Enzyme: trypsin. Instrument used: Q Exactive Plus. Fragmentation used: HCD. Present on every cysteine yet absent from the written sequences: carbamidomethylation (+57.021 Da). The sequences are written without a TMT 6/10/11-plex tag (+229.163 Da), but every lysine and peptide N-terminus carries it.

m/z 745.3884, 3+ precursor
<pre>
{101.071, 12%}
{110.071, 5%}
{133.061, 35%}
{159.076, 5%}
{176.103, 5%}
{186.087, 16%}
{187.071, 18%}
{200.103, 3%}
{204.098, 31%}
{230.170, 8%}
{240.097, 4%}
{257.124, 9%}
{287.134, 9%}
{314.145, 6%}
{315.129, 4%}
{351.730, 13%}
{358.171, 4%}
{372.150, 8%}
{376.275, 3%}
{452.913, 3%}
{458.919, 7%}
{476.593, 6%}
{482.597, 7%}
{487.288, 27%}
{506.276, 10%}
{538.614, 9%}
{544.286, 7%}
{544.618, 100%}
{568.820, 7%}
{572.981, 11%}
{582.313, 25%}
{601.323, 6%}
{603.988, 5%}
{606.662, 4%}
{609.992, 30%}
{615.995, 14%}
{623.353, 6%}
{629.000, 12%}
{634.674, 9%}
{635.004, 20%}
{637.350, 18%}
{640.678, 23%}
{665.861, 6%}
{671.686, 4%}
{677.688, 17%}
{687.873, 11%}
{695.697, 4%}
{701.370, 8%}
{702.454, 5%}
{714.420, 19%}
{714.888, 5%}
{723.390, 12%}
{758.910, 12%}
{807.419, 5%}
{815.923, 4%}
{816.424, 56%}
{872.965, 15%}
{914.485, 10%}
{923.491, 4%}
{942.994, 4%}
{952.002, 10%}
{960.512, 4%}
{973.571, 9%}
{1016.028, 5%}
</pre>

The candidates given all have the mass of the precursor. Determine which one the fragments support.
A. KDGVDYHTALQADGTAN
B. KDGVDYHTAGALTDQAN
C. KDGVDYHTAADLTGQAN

C, that is, KDGVDYHTAADLTGQAN. In terms of matched b and y ions, the counts are 11 for A, 12 for B and 16 for C.

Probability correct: 0.99
Peak identities:
* 133.061 = y1
* 204.098 = y2
* 702.454 = b2
* 351.730 = b2 2+
* 973.571 = b5
* 487.288 = b5 2+
* 568.820 = b6 2+
* 637.350 = b7 2+
* 687.873 = b8 2+
* 723.390 = b9 2+
* 758.910 = b10 2+
* 816.424 = b11 2+
* 872.965 = b12 2+
* 923.491 = b13 2+
* 952.002 = b14 2+
* 1016.028 = b15 2+
* 186.087 = y2-H2O
* 187.071 = y2-NH3
* 314.145 = y3-H2O
* 315.129 = y3-NH3
* 372.150 = y4-NH3
* 807.419 = b11-H2O 2+
* 914.485 = b13-H2O 2+
* 942.994 = b14-H2O 2+
* 159.076 = internal-TG
* 200.103 = internal-QA
* 257.124 = internal-GQA
* 287.134 = internal-TGQ
* 358.171 = internal-TGQA
* 101.071 = imm Q
* 110.071 = imm H
* 230.170 = cleaved tag